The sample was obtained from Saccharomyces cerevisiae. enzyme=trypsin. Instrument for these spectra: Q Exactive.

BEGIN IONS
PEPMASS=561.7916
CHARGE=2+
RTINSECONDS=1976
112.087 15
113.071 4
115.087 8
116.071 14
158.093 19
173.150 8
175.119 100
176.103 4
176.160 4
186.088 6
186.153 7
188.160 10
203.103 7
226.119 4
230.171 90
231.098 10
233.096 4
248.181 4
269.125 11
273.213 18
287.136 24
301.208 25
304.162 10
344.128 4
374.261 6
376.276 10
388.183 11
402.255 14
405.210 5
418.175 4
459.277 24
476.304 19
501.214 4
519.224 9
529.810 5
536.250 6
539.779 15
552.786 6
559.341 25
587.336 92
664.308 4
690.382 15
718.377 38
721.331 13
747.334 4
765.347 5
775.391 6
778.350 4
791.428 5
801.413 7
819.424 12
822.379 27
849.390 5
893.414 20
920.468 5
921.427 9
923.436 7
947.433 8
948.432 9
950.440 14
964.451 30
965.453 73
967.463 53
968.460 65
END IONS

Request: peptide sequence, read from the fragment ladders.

With m/z 561.7916 and charge 2+, the precursor has a neutral mass of 1121.569 Da.

y ions in order from the C-terminus, measured from water plus a proton (19.018):
y1 175.119: +156.101 = R
y2 304.162: +129.043 = E
y3 405.210: +101.048 = T
y4 536.250: +131.040 = M
y5 664.308: +128.058 = Q
y6 721.331: +57.023 = G
y7 822.379: +101.048 = T
From the end of the y ladder to the whole peptide (MH+): 300.20 = A with the terminal +229.16

The b series is read from the N-terminus and starts from a proton (1.007):
b1 301.208: +300.201 = A with the terminal +229.16
b2 402.255: +101.047 = T
b3 459.277: +57.022 = G
b4 587.336: +128.059 = Q
b5 718.377: +131.041 = M
b6 819.424: +101.047 = T
End of the b ladder to MH+ - H2O: 285.14 = possibly E + R, or V + W (order not shown)

It matches [TMT6plex]-ATGQMTER, which is 1121.570 Da by calculation.

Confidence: 0.99
Fragment annotation: 175.119 -> y1 +R, 304.162 -> y2 +E, 405.210 -> y3 +T, 536.250 -> y4 +M, 664.308 -> y5 +Q, 721.331 -> y6 +G, 822.379 -> y7 +T, 301.208 -> b1 +[TMT6plex]-A, 402.255 -> b2 +T, 459.277 -> b3 +G, 587.336 -> b4 +Q, 718.377 -> b5 +M, 819.424 -> b6 +T, 158.093 -> y1-NH3, 287.136 -> y2-NH3, 388.183 -> y3-NH3, 519.224 -> y4-NH3, 801.413 -> b6-H2O, 273.213 -> a1, 374.261 -> a2, 559.341 -> a4, 690.382 -> a5, 791.428 -> a6, 552.786 -> p-H2O++, 186.088 -> internal-GQ, 203.103 -> internal-TE-CO, 231.098 -> internal-TE, 233.096 -> internal-MT, 418.175 -> internal-TGQM, 112.087 -> Imm-R-NH3, 230.171 -> whole tag